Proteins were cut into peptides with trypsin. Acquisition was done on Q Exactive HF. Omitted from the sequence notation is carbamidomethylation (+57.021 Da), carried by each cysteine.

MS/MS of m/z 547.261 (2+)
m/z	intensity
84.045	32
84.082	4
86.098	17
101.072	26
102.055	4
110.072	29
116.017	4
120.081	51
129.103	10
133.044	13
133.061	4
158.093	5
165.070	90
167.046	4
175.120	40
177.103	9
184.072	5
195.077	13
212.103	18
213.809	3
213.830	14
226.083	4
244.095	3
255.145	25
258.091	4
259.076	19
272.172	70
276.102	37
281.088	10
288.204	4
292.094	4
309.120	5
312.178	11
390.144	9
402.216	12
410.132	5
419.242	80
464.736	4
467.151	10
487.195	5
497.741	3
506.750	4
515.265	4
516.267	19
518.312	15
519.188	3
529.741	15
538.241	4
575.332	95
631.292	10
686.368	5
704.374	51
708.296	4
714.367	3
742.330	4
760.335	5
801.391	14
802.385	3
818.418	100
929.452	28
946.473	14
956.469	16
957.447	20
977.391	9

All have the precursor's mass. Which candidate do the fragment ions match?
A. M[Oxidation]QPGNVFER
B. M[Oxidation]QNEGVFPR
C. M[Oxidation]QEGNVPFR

Option B, M[Oxidation]QNEGVFPR. Match counts for b and y ions: 4 for A, 11 for B and 6 for C.

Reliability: 99%
Fragment assignments:
- y1, 175.120
- y2, 272.172
- y3, 419.242
- y4, 518.312
- y5, 575.332
- y6, 704.374
- y7, 818.418
- y8, 946.473
- b2, 276.102
- b3, 390.144
- b4, 519.188
- y1-NH3, 158.093
- y2-NH3, 255.145
- y3-NH3, 402.216
- y6-H2O, 686.368
- y7-NH3, 801.391
- y8-NH3, 929.452
- y8-H2O²⁺, 464.736
- b2-CH4SO, 212.103
- b2-H2O, 258.091
- b2-NH3, 259.076
- internal NE-H2O, 226.083
- internal NE, 244.095
- imm E-H2O, 84.045
- imm Q, 101.072
- imm E, 102.055
- imm F, 120.081